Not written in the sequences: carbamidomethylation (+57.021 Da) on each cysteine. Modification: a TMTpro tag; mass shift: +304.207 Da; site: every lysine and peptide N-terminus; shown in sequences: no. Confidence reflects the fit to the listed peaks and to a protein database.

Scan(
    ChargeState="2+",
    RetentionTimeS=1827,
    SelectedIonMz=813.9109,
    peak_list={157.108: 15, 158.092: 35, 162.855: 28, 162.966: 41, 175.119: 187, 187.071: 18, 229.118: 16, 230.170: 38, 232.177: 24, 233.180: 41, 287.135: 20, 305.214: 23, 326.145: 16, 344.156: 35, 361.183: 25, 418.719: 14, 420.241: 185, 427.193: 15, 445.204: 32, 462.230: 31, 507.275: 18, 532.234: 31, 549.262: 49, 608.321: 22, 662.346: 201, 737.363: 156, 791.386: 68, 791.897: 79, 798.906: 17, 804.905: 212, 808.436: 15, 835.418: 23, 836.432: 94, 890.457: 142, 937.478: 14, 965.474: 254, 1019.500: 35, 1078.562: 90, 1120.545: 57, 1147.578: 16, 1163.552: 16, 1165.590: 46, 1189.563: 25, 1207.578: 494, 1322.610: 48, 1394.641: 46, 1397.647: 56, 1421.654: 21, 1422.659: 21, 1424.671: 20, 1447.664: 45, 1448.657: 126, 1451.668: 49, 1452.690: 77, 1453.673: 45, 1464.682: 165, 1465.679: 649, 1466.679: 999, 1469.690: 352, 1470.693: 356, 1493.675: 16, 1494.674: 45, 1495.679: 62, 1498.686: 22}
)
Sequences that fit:
* DSTEVEISTGER [0.99]
Modifications: only the fixed ones
Calculated mass: 1625.8069 Da
Bonds covered: 10 of 11
Protein match: Dedicator of cytokinesis protein 7 (Dock7, Q8R1A4)
Position in protein: 418-429
Species: Mus musculus
Order not fixed by the main ion series: G10-E11
Explained peaks: y11 1207.578 | b6 965.474 | prec-H2O++ 804.905 | y6 662.346 | y1 175.119 | b1 420.241 | b4 737.363 | y8 890.457 | b5 836.432 | b7 1078.562 | b11 1452.690 | y7 791.386 | y10 1120.545 | y5 549.262 | b8 1165.590 | y1-NH3 158.092 | y3-NH3 344.156 | y9 1019.500 | y4-NH3 445.204 | y5-NH3 532.234 | y4 462.230 | y3 361.183 | y11-H2O 1189.563 | tag ion 305.214 | b3 608.321 | y2-NH3 287.135 | int(GE) 187.071 | b2 507.275 | b8-H2O 1147.578 | int(EV) 229.118 | y1-H2O 157.108 | a5 808.436 | a6 937.478

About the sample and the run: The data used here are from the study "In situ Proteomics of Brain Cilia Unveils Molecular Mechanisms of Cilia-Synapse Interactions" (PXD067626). Sample: Mus musculus. Recorded for this sample: extract: streptavidin-enriched biotinylated proteins; fraction: fraction 1. The digest was prepared with trypsin. Fragment ions were generated by HCD.